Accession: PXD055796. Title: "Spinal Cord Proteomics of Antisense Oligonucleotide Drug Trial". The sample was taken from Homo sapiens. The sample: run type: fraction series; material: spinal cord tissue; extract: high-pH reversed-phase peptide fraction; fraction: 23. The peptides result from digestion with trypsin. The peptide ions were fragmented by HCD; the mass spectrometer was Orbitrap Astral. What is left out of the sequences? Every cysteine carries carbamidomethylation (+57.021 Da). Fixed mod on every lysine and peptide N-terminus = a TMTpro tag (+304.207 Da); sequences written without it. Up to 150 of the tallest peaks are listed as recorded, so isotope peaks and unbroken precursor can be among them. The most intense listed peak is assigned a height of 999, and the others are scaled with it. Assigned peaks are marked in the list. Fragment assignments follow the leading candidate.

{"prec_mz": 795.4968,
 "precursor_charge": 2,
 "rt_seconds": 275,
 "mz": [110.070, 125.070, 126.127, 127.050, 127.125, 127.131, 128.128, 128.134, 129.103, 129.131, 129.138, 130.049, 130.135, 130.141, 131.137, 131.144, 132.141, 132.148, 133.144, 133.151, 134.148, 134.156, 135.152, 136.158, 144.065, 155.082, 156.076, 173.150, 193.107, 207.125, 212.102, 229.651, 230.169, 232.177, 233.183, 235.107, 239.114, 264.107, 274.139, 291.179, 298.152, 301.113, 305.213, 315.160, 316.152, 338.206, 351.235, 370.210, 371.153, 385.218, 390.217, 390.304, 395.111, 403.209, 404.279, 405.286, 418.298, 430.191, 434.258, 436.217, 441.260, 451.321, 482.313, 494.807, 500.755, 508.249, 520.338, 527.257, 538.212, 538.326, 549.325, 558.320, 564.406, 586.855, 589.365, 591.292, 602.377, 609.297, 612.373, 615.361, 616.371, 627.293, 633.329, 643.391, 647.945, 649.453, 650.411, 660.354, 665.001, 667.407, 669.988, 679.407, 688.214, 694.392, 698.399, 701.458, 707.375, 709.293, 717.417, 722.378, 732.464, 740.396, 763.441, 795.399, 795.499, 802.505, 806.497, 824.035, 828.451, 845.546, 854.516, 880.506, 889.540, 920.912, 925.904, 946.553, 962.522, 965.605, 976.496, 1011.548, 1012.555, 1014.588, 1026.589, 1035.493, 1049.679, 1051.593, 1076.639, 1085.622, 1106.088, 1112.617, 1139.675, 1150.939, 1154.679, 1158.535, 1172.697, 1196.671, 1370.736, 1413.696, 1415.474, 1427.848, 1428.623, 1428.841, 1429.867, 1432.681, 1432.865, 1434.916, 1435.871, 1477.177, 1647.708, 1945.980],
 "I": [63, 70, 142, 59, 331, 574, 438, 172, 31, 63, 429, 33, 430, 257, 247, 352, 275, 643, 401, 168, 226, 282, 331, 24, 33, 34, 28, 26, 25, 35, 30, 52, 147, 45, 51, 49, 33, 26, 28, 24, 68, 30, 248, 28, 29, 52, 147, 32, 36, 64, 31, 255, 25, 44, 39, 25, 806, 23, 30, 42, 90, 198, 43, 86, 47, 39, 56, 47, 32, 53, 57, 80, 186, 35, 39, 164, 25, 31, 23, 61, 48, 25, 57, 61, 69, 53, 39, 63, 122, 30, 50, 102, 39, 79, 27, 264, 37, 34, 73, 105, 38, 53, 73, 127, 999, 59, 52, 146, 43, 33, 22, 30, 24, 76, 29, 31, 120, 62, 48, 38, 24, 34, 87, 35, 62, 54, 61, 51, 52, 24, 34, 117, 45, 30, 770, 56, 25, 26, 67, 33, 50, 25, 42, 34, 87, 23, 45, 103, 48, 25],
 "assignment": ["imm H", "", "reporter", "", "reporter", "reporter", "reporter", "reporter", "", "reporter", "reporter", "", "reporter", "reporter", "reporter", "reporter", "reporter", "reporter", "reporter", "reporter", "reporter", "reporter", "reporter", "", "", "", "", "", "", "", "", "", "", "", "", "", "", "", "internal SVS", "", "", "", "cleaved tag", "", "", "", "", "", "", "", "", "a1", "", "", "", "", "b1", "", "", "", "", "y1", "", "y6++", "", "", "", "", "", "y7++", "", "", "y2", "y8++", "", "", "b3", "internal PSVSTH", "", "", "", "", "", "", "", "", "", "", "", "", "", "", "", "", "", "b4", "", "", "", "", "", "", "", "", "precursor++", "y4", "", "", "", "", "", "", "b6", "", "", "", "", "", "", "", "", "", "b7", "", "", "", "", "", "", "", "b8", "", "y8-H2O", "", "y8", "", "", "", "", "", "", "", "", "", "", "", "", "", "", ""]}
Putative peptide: IPSVSTHIK
Certainty: very strong, 99%
Modified residues: only the fixed ones; Theoretical neutral mass: 1588.9798 Da; Error: -0.5 ppm; Explained intensity: 64%; From protein: Neurofilament heavy polypeptide (NEFH, P12036); Protein positions: 429-437; Precursor neutral mass: 1588.979 Da